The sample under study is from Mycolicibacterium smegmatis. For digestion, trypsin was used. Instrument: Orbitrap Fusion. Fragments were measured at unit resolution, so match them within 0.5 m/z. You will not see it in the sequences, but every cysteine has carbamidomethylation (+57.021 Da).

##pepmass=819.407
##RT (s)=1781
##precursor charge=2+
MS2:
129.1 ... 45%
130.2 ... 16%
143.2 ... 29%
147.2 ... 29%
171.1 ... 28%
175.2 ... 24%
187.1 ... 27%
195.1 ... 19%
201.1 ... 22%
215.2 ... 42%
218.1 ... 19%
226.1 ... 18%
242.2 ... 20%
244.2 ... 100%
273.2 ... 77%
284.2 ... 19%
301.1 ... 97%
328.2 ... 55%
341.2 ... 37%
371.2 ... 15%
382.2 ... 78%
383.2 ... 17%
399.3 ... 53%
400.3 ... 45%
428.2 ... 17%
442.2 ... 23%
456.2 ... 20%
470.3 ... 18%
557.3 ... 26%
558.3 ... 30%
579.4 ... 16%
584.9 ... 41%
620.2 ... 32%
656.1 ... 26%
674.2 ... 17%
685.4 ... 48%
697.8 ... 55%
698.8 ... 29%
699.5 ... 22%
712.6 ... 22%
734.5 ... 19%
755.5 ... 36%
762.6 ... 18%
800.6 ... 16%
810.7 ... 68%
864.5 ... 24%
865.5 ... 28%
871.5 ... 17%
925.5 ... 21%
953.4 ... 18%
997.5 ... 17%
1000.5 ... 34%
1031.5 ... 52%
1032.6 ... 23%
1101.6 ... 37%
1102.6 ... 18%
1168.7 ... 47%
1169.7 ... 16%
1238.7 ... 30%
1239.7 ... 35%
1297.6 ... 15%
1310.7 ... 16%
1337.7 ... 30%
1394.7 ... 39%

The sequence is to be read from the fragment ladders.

The 2+ precursor at m/z 819.407 corresponds to a neutral mass of 1636.799 Da.

y-ion series, C-terminus onward, starting at 19.018 (water plus a proton):
y1 147.2: +128.2 = K/Q
y2 244.2: +97.0 = P
y 685.4: +441.2 = residues not identified by this step
y 800.6: +115.2 = D
y 871.5: +70.9 = A
y 1031.5: +160.0 = C(+57.02)
y 1168.7: +137.2 = H
y 1239.7: +71.0 = A
y 1310.7: +71.0 = A
From the last y ion to the whole peptide (MH+): 327.1 = residues not identified by this step

b series | from N-terminus | start H+ (1.007):
b2 215.2: +214.2 = possibly D + V, or L/I + T
b3 328.2: +113.0 = L/I
b4 399.3: +71.1 = A
b5 470.3: +71.0 = A
b 953.4: +483.1 = residues not identified by this step
b 1394.7: +441.3 = residues not identified by this step
The gap from the last b ion to the whole peptide (MH+, less water) is 225.1, which corresponds to possibly K/Q + P

What the steps support is [214.2 Da]LAAHCAD[441.3 Da]P(K/Q); they leave the rest open. Each L may be isoleucine.

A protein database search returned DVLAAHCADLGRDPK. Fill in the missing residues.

DV accounts for the 214.2 gap (calc. 214.095).
LGRD accounts for the 441.3 gap (calc. 441.234).
Calculated mass 1636.799 Da; observed 1636.799 Da.

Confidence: high
Peaks accounted for:
147.2	y1+
244.2	y2+
685.4	y6+
800.6	y7+
871.5	y8+
1031.5	y9+
1168.7	y10+
584.9	y10++
1239.7	y11+
620.2	y11++
1310.7	y12+
656.1	y12++
712.6	y13++
215.2	b2+
328.2	b3+
399.3	b4+
470.3	b5+
953.4	b9+
1394.7	b13+
129.1	y1-H2O+
226.1	y2-H2O+
341.2	y3-H2O+
187.1	a2+
371.2	a4+
442.2	a5+
579.4	a6+
925.5	a9+
810.7	prec-H2O++
1032.6	y9+ 13C
1169.7	y10+ 13C